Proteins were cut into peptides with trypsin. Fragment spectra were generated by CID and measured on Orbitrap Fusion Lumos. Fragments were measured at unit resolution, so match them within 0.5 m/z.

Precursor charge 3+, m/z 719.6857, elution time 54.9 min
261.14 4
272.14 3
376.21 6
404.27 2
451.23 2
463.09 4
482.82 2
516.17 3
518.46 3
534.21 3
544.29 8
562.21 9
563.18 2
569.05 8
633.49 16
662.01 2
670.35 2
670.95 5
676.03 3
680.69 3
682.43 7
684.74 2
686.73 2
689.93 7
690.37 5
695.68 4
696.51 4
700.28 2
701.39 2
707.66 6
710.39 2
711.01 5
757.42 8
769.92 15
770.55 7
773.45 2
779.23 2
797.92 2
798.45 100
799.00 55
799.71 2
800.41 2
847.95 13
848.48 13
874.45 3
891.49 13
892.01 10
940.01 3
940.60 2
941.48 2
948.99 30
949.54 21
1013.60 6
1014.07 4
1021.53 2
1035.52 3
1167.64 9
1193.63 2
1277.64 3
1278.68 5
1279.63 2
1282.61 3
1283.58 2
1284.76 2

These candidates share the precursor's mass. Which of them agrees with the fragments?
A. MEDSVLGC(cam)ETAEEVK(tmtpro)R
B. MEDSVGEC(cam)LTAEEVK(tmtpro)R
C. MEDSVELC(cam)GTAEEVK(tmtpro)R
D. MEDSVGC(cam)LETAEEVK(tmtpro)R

MEDSVGC(cam)LETAEEVK(tmtpro)R, choice D.

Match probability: 99%
Ion assignments:
ion	m/z
y11^2	798.45
y14^2	948.99
y8^2	633.49
y10^2	769.92
y12^2	847.95
y13^2	891.49
b5	562.21
y7^2	569.05
b5-H2O	544.29
y9^2	689.93
y15^2	1013.60
b3	376.21
b2	261.14
b4	463.09
y6	1035.52
y6^2	518.46
b5 iso1	563.18
b7	779.23